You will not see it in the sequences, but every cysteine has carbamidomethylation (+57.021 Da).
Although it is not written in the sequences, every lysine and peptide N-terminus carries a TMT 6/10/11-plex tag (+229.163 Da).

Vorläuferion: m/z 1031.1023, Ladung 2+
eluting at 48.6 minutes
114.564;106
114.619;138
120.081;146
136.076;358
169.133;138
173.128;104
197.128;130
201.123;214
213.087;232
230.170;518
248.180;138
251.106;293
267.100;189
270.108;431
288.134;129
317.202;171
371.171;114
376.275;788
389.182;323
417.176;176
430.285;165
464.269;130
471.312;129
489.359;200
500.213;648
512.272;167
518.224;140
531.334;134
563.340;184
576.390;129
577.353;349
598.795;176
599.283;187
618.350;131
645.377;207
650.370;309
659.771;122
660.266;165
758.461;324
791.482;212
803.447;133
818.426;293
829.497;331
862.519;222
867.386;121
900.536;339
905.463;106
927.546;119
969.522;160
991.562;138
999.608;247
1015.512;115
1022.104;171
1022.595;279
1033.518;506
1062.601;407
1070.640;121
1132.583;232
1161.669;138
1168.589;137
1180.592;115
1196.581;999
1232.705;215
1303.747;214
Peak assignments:
mz,ion
376.275,y1+
489.359,y2+
576.390,y3+
791.482,y6+
862.519,y7+
991.562,y8+
1062.601,y9+
1161.669,y10+
1232.705,y11+
1303.747,y12+
317.202,b1+
430.285,b2+
531.334,b3+
645.377,b4+
758.461,b5+
829.497,b6+
900.536,b7+
999.608,b8+
1070.640,b9+
1022.104,parent-H2O++
1022.595,parent-NH3++
230.170,intact tag
ID: SLTNLAAVAEAGGTSLK [high]
Mods: only the fixed ones
Formula: C84[13C]8H159N21[15N]2O29
Precursor error: +0.8 ppm
Matched intensity: 38%
Bond coverage: 14 of 16
Measured neutral mass: 2060.190 Da
Stretches of unproven order: G12-T14

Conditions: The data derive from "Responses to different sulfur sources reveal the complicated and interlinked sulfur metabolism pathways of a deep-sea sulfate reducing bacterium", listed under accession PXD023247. Sampled organism(s): Oceanidesulfovibrio marinus. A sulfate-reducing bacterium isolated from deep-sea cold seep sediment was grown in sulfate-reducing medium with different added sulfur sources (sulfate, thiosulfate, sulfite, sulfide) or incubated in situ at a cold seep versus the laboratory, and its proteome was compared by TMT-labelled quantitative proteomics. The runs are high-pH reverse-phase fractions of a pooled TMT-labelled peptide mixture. Conditions of this sample: run type: fraction series; strain: CS1; material: cells. The enzyme used for digestion was trypsin. Fragmentation: HCD; instrument: Q Exactive Plus.